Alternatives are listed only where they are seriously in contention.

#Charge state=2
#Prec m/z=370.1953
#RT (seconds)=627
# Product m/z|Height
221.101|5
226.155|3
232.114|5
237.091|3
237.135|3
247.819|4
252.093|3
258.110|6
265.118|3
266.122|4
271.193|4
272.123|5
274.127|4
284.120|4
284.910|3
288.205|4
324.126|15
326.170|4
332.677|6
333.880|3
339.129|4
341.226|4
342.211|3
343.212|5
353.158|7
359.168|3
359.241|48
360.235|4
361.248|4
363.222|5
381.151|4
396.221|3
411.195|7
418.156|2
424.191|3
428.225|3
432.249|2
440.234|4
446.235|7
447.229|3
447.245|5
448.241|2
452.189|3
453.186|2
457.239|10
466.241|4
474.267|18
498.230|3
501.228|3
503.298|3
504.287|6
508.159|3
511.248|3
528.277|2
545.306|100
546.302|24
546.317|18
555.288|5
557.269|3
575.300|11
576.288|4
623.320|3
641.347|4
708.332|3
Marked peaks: 545.306 [y5], 359.241 [y3], 474.267 [y4], 457.239 [y4-NH3], 353.158 [a4], 332.677 [y6-H2O++], 258.110 [internal ADA], 288.205 [y2], 381.151 [b4], 266.122 [b3], 342.211 [y3-NH3], 452.189 [b5], 424.191 [a5], 528.277 [y5-NH3]
Shortlist:
  GHADALR (confidence 95%)
Modified residues: none
Formula: C30H50N12O10
Precursor error: -1.7 ppm
Bond coverage: 4 of 6
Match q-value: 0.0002
Precursor neutral mass: 738.376 Da
Order not shown by the fragments: G1-H2, L6-R7

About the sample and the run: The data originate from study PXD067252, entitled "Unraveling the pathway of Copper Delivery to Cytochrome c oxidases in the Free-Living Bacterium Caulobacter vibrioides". The sample under study is from Caulobacter vibrioides NA1000. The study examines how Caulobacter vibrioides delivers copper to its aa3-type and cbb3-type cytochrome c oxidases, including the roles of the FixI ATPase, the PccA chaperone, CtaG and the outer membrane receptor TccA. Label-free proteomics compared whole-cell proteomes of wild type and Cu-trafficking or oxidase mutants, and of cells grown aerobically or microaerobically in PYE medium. Conditions of this sample: strain: NA1000; material: whole cells. The proteins underwent trypsin digestion. The data come from timsTOF Pro.